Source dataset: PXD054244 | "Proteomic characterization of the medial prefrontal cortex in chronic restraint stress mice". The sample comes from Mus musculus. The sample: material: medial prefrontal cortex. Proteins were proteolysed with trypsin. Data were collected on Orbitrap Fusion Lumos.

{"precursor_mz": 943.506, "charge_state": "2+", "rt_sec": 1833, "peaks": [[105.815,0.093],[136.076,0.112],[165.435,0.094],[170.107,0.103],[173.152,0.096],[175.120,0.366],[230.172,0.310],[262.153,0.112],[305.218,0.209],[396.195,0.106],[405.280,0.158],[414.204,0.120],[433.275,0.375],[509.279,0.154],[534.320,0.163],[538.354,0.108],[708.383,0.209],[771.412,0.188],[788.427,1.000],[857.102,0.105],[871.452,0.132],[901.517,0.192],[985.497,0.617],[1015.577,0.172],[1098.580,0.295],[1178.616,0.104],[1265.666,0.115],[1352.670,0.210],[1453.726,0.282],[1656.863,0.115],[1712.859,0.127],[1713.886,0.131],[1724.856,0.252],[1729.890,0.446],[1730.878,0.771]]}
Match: (+304.21)-QTSSYNIPASASISR [0.99]
Modifications: a TMTpro tag on the N-terminus; Molecular formula: C74[13C]7H133N21[15N]2O28; Share of listed intensity explained: 59%; Organism: Mus musculus; Observed mass: 1884.997 Da
Marked peaks:
- y8, 788.427
- b6, 985.497
- b1, 433.275
- y1, 175.120
- b7, 1098.580
- y14, 1453.726
- y13, 1352.670
- b4, 708.383
- whole tag, 305.218
- y9, 901.517
- y8-NH3, 771.412
- b2, 534.320
- a1, 405.280
- b5, 871.452
- y12, 1265.666
- y2, 262.153
- Imm-Y, 136.076
- y11, 1178.616